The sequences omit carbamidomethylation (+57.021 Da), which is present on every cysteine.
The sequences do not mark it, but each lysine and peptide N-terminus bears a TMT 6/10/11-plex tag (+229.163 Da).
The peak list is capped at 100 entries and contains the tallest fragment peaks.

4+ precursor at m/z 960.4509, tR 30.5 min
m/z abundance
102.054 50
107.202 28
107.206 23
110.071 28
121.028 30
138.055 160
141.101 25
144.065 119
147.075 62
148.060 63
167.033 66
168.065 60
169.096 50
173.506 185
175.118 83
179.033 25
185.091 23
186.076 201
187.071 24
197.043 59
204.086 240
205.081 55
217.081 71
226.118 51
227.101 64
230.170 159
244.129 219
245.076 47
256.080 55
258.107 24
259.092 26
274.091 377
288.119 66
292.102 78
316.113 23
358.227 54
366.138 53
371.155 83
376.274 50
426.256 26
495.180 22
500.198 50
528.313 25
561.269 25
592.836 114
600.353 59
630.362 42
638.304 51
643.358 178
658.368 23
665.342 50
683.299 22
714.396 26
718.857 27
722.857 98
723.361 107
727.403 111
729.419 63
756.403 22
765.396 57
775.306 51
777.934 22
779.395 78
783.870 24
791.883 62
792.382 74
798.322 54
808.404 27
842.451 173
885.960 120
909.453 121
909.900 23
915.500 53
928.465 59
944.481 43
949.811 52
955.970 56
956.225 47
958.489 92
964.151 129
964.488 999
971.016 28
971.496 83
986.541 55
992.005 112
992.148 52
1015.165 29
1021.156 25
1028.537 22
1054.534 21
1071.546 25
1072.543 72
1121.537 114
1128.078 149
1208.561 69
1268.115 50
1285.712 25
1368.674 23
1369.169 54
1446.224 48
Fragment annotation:
m/z 175.118: y1 +R
m/z 638.304: y4 +YYH
m/z 808.404: y6 +GL
m/z 909.453: y7 +T
m/z 1121.537: y9 +PD
m/z 561.269: y9++
m/z 1208.561: y10 +S
m/z 358.227: b2 +GA
m/z 528.313: b6++
m/z 592.836: b7++ +E
m/z 1285.712: b8 +T
m/z 643.358: b8++
m/z 727.403: b10++ +PA
m/z 777.934: b11++ +T
m/z 842.451: b12++ +E
m/z 885.960: b13++ +S
m/z 992.005: b15++ +PD
m/z 138.055: HexNAc fragment oxonium
m/z 144.065: HexNAc fragment oxonium
m/z 168.065: HexNAc-2H2O oxonium
m/z 186.076: HexNAc-H2O oxonium
m/z 204.086: HexNAc oxonium
m/z 274.091: NeuAc-H2O oxonium
m/z 292.102: NeuAc oxonium
m/z 366.138: HexHexNAc oxonium
m/z 964.488: Y0+++
m/z 1446.224: Y0++
m/z 141.101: int AP-CO
m/z 169.096: int AP
m/z 185.091: int SP
m/z 217.081: int ES
m/z 259.092: int EE
m/z 371.155: int PDTG
m/z 102.054: imm(E)
m/z 110.071: imm(H)
m/z 230.170: whole tag
Proposed peptides:
1. GAPNKEETPATESPDTGLYYHR with O-linked sugar of composition HexNAc1Hex1NeuAc2 (+947.323 Da) (unlocalised) [strong, 90%]
Precursor neutral mass: 3837.774 Da

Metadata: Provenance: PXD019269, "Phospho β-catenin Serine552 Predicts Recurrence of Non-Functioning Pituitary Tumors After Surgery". The sample was taken from Homo sapiens. Recorded for this sample: material: pituitary tumour tissue; clinical group: non-functioning pituitary tumour; extract: TiO2 phosphopeptide enrichment; tmt channels: non-invasive/non-recurrent (126), invasive (127, 129), recurrent (130); fraction: bRPLC fraction 12. Protein digestion was performed with trypsin. Peptides were fragmented with HCD and the spectra were recorded on LTQ Orbitrap.